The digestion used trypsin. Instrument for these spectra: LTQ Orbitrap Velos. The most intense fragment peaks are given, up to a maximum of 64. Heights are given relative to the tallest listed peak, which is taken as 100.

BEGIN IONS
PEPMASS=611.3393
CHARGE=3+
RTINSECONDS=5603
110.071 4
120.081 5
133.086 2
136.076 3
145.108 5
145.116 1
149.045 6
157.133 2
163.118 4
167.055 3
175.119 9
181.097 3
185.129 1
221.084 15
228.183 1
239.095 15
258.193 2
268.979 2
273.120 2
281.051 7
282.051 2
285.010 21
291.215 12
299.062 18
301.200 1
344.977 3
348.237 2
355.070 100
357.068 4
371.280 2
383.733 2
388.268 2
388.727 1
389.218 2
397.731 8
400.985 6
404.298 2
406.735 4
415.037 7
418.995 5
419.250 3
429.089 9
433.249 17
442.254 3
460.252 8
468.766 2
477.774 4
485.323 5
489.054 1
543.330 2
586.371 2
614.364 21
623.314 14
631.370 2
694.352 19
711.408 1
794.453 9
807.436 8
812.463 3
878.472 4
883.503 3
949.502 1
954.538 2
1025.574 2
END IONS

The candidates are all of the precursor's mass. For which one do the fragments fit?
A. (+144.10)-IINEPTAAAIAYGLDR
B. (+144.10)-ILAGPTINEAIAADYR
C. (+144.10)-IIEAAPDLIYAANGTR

A = (+144.10)-IINEPTAAAIAYGLDR.

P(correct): 99%
Labelled peaks: imm. Y (136.076) | intact tag (145.108) | y1 (175.119) | b1 (258.193) | y2-NH3 (273.120) | b2 (371.280) | y4 (460.252) | b3 (485.323) | a4 (586.371) | b4 (614.364) | y5 (623.314) | y6 (694.352) | b6-H2O (794.453) | y7 (807.436) | b6 (812.463) | y8 (878.472) | b7 (883.503) | y9 (949.502) | b8 (954.538) | b9 (1025.574)